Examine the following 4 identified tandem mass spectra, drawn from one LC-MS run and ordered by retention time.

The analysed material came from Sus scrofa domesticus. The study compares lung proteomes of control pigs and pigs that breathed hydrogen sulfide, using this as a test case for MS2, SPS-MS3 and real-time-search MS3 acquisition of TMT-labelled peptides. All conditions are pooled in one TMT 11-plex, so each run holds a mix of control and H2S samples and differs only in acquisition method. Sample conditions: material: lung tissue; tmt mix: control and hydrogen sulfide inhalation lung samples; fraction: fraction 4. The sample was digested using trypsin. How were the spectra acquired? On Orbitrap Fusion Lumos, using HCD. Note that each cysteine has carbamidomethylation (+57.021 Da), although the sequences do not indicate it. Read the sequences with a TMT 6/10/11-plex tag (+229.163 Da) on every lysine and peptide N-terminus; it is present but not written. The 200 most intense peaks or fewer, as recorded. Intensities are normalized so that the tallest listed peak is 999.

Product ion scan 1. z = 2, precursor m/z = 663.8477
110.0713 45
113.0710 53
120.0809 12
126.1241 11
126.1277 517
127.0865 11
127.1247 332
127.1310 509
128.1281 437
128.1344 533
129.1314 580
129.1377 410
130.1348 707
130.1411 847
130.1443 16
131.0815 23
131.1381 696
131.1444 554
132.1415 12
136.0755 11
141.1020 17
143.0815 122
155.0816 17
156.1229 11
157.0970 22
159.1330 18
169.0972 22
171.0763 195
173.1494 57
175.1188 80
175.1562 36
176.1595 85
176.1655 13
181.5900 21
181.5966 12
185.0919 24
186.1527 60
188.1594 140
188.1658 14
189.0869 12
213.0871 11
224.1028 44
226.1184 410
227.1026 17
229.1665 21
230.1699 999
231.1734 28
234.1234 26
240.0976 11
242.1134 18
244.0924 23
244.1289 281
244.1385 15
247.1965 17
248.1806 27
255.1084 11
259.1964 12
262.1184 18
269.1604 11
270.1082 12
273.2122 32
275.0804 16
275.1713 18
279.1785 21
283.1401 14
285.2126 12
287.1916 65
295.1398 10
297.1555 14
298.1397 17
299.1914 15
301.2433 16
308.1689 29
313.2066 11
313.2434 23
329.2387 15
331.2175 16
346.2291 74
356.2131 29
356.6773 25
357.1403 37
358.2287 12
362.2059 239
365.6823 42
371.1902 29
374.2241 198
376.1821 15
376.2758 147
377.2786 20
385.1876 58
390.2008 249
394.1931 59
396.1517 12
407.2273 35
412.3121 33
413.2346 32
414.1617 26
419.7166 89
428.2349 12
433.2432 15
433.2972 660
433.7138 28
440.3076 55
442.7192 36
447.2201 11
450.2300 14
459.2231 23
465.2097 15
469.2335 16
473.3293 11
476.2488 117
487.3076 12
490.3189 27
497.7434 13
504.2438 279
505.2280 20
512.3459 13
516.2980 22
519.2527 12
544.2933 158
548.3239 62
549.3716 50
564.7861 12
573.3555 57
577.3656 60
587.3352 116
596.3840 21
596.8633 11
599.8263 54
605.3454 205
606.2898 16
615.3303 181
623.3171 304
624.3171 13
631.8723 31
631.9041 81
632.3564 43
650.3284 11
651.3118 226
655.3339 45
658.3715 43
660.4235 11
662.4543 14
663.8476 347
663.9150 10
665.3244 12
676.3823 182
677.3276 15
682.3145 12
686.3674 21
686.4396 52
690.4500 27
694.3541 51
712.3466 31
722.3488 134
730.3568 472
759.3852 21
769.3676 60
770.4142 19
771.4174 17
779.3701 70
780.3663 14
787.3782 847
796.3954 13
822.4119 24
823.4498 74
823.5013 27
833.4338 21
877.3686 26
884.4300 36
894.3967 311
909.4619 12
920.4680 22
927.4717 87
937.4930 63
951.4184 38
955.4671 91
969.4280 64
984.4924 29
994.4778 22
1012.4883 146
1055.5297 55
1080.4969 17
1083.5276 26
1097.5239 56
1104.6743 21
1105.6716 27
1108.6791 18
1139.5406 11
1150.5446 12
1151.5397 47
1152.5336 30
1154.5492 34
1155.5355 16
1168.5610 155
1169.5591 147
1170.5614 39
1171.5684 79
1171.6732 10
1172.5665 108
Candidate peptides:
#1 CNFAGDGK (99%)
Monoisotopic mass: 1325.6804 Da
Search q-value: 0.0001
Peaks accounted for:
376.2758 y1 +K
433.2972 y2 +G
548.3239 y3 +D
605.3454 y4 +G
676.3823 y5 +A
823.4498 y6 +F
937.4930 y7 +N
390.2008 b1 +C
504.2438 b2 +N
651.3118 b3 +F
722.3488 b4 +A
779.3701 b5 +G
894.3967 b6 +D
951.4184 b7 +G
587.3352 y4-H2O
658.3715 y5-H2O
920.4680 y7-NH3
877.3686 b6-NH3
362.2059 a1
476.2488 a2
623.3171 a3
694.3541 a4
655.3339 parent-NH3^2
663.8476 parent^2
244.0924 int. AGD
120.0809 Imm-F
230.1699 intact tag
126.1241 reporter ion
126.1277 reporter ion
127.1247 reporter ion
127.1310 reporter ion
128.1281 reporter ion
128.1344 reporter ion
129.1314 reporter ion
129.1377 reporter ion
130.1348 reporter ion
130.1411 reporter ion
130.1443 reporter ion
131.1381 reporter ion
131.1444 reporter ion
132.1415 reporter ion M+1
231.1734 intact tag M+1
377.2786 y1 M+1
624.3171 a3 M+1
780.3663 b5 M+1

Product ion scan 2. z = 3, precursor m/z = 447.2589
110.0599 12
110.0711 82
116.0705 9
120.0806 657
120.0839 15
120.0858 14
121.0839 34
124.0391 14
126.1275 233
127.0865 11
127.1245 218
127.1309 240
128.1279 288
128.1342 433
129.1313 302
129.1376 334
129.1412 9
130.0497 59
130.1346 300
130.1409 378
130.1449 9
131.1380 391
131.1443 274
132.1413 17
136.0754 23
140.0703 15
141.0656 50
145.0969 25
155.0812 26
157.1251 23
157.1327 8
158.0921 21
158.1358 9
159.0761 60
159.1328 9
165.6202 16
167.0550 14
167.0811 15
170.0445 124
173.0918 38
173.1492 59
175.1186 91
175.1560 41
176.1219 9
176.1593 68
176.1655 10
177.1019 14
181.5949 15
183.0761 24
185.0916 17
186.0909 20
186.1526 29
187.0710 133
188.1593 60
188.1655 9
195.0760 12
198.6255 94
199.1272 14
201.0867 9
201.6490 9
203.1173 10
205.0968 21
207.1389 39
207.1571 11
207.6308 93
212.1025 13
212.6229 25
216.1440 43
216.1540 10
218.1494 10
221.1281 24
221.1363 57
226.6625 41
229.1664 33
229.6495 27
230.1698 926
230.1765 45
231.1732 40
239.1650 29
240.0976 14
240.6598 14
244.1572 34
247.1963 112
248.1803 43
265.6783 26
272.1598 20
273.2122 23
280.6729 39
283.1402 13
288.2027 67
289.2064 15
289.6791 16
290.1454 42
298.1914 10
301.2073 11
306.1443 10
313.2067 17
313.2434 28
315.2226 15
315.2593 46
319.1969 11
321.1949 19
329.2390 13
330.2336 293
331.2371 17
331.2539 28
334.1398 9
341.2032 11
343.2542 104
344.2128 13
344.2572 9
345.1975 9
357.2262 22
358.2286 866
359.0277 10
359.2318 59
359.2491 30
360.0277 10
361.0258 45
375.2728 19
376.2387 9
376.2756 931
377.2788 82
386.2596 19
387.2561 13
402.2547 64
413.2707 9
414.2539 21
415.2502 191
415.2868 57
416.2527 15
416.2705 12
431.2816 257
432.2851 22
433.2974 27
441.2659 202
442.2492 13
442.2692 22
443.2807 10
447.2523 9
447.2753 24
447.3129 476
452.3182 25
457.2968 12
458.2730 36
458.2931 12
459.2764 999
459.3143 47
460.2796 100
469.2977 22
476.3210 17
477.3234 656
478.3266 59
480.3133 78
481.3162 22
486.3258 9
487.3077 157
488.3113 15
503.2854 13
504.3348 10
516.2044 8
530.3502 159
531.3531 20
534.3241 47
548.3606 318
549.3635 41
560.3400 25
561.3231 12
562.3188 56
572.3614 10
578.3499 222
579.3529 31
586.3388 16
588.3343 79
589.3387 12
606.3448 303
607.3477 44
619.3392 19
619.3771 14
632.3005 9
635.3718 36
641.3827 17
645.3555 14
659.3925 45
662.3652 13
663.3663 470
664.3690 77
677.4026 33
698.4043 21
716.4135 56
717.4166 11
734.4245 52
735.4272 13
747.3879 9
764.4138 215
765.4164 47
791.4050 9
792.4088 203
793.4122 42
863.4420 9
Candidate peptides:
#1 QTFGEATK (99%)
Monoisotopic mass: 1338.7549 Da
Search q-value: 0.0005
Peaks accounted for:
376.2756 y1 +K
477.3234 y2 +T
239.1650 y2^2
548.3606 y3 +A
677.4026 y4 +E
734.4245 y5 +G
358.2286 b1 +Q
459.2764 b2 +T
606.3448 b3 +F
663.3663 b4 +G
792.4088 b5 +E
863.4420 b6 +A
359.2491 y1-NH3
459.3143 y2-H2O
530.3502 y3-H2O
265.6783 y3-H2O^2
659.3925 y4-H2O
716.4135 y5-H2O
441.2659 b2-H2O
442.2492 b2-NH3
588.3343 b3-H2O
645.3555 b4-H2O
330.2336 a1
431.2816 a2
578.3499 a3
635.3718 a4
764.4138 a5
145.0969 int. AT-CO
155.0812 int. AT-H2O
159.0761 int. GE-CO
173.0918 int. AT
177.1019 int. FG-CO
183.0761 int. EA-H2O
187.0710 int. GE
201.0867 int. EA
205.0968 int. FG
306.1443 int. TFG
334.1398 int. FGE
120.0806 Imm-F
230.1698 intact tag
126.1275 reporter ion
127.1245 reporter ion
127.1309 reporter ion
128.1279 reporter ion
128.1342 reporter ion
129.1313 reporter ion
129.1376 reporter ion
129.1412 reporter ion
130.1346 reporter ion
130.1409 reporter ion
130.1449 reporter ion
131.1380 reporter ion
131.1443 reporter ion
121.0839 Imm-F M+1
132.1413 reporter ion M+1
231.1732 intact tag M+1
331.2371 a1 M+1
359.2318 b1 M+1
377.2788 y1 M+1
432.2851 a2 M+1
442.2692 b2-H2O M+1
460.2796 b2 M+1
478.3266 y2 M+1
531.3531 y3-H2O M+1
549.3635 y3 M+1
579.3529 a3 M+1
589.3387 b3-H2O M+1
607.3477 b3 M+1
664.3690 b4 M+1
717.4166 y5-H2O M+1
735.4272 y5 M+1
765.4164 a5 M+1
793.4122 b5 M+1

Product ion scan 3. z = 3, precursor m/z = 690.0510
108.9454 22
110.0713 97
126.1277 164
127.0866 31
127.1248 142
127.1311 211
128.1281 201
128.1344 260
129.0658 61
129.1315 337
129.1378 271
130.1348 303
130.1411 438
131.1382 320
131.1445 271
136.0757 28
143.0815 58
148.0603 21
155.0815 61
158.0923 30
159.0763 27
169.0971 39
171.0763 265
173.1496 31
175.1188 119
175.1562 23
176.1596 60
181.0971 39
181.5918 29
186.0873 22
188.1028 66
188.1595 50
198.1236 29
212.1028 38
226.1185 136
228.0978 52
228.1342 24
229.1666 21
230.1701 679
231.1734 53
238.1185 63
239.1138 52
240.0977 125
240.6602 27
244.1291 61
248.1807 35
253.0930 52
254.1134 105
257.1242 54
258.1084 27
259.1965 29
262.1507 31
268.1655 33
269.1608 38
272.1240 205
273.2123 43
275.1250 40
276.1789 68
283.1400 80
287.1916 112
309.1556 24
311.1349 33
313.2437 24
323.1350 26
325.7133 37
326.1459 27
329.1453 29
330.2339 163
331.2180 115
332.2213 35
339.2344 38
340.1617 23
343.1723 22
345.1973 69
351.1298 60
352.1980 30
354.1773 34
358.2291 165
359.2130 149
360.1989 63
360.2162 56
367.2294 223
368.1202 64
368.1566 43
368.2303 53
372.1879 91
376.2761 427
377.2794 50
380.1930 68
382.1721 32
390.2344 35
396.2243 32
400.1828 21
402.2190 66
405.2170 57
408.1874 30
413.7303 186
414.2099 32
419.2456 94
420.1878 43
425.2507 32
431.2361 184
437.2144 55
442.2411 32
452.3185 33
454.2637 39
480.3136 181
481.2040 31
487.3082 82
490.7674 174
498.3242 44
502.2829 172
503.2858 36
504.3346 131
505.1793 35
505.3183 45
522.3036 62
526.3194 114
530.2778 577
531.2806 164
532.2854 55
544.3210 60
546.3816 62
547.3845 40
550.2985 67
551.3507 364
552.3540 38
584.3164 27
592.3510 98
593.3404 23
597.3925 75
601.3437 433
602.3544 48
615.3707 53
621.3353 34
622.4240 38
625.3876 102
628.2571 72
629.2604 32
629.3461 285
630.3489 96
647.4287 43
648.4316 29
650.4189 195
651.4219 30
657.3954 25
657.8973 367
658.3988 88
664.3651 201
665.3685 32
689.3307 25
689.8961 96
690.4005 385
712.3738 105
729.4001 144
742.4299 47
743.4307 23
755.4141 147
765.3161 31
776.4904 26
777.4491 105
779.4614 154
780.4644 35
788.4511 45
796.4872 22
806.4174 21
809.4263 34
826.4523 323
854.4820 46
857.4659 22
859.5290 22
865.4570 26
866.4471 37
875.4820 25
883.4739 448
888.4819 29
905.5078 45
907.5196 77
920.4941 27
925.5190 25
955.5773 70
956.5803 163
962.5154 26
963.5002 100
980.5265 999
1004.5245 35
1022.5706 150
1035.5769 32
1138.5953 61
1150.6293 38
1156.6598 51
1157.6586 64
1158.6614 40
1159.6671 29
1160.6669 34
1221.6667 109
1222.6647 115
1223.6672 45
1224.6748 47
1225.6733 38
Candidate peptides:
#1 HIAVEQQQQLCQK (99%)
Monoisotopic mass: 2067.1301 Da
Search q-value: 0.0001
Peaks accounted for:
376.2761 y1 +K
504.3346 y2 +Q
664.3651 y3 +C
777.4491 y4 +L
905.5078 y5 +Q
367.2294 b1 +H
480.3136 b2 +I
240.6602 b2^2
551.3507 b3 +A
276.1789 b3^2
650.4189 b4 +V
325.7133 b4^2
779.4614 b5 +E
390.2344 b5^2
907.5196 b6 +Q
454.2637 b6^2
1035.5769 b7 +Q
487.3082 y2-NH3
888.4819 y5-NH3
339.2344 a1
452.3185 a2
622.4240 a4
110.0713 Imm-H
230.1701 intact tag
126.1277 reporter ion
127.1248 reporter ion
127.1311 reporter ion
128.1281 reporter ion
128.1344 reporter ion
129.1315 reporter ion
129.1378 reporter ion
130.1348 reporter ion
130.1411 reporter ion
131.1382 reporter ion
131.1445 reporter ion
231.1734 intact tag M+1
368.2303 b1 M+1
377.2794 y1 M+1
552.3540 b3 M+1
651.4219 b4 M+1
665.3685 y3 M+1
780.4644 b5 M+1
Likely interfering peptide: GAPAVYSEK, 2+, precursor 690.40. Ions: b2 358.2291, y2 505.3183, b4 526.3194, y3 592.3510, b5 625.3876, y4 755.4141, b6 788.4511, y5 854.4820, b7 875.4820, y6 925.5190, b8 1004.5245, y7 1022.5706

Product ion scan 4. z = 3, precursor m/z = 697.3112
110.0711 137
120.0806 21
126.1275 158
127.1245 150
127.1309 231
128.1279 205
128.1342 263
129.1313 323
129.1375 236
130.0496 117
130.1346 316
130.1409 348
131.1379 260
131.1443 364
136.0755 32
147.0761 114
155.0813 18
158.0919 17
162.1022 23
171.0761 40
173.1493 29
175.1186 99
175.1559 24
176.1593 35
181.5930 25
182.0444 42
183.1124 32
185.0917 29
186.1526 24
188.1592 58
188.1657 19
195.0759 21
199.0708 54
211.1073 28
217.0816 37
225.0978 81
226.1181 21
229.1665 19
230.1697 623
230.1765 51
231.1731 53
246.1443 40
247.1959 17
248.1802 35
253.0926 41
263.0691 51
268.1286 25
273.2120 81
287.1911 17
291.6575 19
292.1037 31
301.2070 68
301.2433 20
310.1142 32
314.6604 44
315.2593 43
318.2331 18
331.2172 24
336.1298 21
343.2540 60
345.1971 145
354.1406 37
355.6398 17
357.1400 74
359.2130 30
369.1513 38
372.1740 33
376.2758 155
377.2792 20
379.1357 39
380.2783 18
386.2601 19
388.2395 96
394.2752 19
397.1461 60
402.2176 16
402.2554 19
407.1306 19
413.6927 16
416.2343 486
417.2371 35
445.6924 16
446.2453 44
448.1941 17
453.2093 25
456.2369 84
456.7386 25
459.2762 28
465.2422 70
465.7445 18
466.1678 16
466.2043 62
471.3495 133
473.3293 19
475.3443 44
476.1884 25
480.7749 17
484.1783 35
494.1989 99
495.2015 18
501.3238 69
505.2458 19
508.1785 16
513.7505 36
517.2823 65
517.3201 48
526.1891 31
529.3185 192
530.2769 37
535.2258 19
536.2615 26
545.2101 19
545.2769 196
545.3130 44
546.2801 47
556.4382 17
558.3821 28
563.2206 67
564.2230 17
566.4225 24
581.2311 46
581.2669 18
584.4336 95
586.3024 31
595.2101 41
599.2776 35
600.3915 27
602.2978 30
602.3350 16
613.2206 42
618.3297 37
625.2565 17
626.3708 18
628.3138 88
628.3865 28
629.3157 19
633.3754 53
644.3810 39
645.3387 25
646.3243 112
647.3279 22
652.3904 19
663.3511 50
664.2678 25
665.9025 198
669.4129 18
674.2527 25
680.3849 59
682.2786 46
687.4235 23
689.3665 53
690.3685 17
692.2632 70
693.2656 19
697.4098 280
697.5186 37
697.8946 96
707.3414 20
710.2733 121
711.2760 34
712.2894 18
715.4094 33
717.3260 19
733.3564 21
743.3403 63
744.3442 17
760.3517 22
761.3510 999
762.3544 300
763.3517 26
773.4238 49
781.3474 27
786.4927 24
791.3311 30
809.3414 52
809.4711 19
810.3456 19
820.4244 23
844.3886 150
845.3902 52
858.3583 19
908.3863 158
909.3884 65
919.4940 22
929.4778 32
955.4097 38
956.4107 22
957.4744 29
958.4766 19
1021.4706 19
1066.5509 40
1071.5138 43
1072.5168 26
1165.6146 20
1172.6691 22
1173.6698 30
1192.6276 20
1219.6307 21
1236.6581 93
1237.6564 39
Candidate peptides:
#1 ADETDM[Oxidation]LNPSGDHSEVQ (99%)
Monoisotopic mass: 2088.9109 Da
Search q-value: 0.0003
Peaks accounted for:
147.0761 y1 +Q
246.1443 y2 +V
599.2776 y5 +HSE
858.3583 y8 +SGD
955.4097 y9 +P
535.2258 y10^2 +N
301.2070 b1 +A
416.2343 b2 +D
545.2769 b3 +E
646.3243 b4 +T
761.3510 b5 +D
908.3863 b6 +M[Oxidation]
1021.4706 b7 +L
581.2669 y5-H2O
628.3138 b4-H2O
743.3403 b5-H2O
844.3886 b6-CH4SO
957.4744 b7-CH4SO
1071.5138 b8-CH4SO
273.2120 a1
388.2395 a2
517.2823 a3
618.3297 a4
733.3564 a5
310.1142 int. GDH
336.1298 int. HSE-H2O
354.1406 int. HSE
357.1400 int. PSGD
397.1461 int. SGDH
453.2093 int. HSEV
494.1989 int. PSGDH
581.2311 int. PSGDHS
110.0711 Imm-H
230.1697 intact tag
126.1275 reporter ion
127.1245 reporter ion
127.1309 reporter ion
128.1279 reporter ion
128.1342 reporter ion
129.1313 reporter ion
129.1375 reporter ion
130.1346 reporter ion
130.1409 reporter ion
131.1379 reporter ion
131.1443 reporter ion
231.1731 intact tag M+1
417.2371 b2 M+1
495.2015 int. PSGDH M+1
546.2801 b3 M+1
629.3157 b4-H2O M+1
647.3279 b4 M+1
744.3442 b5-H2O M+1
762.3544 b5 M+1
763.3517 b5 M+2
845.3902 b6-CH4SO M+1
909.3884 b6 M+1
956.4107 y9 M+1
958.4766 b7-CH4SO M+1
1072.5168 b8-CH4SO M+1